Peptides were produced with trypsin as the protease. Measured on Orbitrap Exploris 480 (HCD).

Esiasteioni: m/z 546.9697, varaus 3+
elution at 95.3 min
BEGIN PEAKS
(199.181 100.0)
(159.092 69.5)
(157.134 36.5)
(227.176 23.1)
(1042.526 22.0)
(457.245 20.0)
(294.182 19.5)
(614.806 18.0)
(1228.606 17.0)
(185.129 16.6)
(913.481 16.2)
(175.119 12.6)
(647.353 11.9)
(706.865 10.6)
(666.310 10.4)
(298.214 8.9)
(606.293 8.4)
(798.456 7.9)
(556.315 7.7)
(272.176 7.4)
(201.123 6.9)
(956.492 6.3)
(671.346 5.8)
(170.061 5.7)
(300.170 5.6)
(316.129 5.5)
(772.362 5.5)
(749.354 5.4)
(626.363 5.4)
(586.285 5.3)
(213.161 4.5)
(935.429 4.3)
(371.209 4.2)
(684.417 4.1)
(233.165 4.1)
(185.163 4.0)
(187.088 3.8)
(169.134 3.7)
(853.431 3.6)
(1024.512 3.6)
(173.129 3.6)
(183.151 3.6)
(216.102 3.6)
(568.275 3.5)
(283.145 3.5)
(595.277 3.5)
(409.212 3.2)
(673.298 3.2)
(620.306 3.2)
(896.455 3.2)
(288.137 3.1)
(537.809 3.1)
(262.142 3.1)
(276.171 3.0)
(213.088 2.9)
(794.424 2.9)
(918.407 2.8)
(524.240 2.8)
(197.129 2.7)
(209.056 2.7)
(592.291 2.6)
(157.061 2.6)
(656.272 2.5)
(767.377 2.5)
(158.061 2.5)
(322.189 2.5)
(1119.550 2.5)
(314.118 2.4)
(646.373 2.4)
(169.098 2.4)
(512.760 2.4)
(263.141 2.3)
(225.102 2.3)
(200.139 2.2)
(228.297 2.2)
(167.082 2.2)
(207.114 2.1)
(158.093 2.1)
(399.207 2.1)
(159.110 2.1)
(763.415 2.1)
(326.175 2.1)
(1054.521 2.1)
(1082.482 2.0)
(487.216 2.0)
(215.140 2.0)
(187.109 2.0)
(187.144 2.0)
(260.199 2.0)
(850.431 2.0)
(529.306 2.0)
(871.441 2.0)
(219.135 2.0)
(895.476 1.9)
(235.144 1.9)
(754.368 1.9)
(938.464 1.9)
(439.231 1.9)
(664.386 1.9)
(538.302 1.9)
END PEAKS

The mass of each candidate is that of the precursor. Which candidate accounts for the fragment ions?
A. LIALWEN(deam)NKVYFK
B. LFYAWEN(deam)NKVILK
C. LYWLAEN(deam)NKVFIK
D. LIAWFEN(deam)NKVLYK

A (LIALWEN(deam)NKVYFK). b and y ions matched in the spectrum: 14 for A, 3 for B, 3 for C and 5 for D.

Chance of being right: 95%
Peak identities: 294.182 [y2]; 457.245 [y3]; 556.315 [y4]; 684.417 [y5]; 798.456 [y6]; 913.481 [y7]; 1042.526 [y8]; 1228.606 [y9]; 614.806 [y9(2+)]; 671.346 [y10(2+)]; 706.865 [y11(2+)]; 763.415 [y12(2+)]; 227.176 [b2]; 298.214 [b3]; 276.171 [y2-H2O]; 538.302 [y4-H2O]; 896.455 [y7-NH3]; 1024.512 [y8-H2O]; 512.760 [y8-H2O(2+)]; 606.293 [y9-NH3(2+)]; 938.464 [b8-NH3]; 199.181 [a2]; 157.134 [int. IA-CO]; 185.129 [int. IA]; 235.144 [int. VY-CO]; 263.141 [int. VY]; 272.176 [int. LW-CO]; 288.137 [int. WE-CO]; 300.170 [int. LW]; 316.129 [int. WE]; 371.209 [int. ALW]; 487.216 [int. EN(deam)NK]; 159.092 [Imm-W]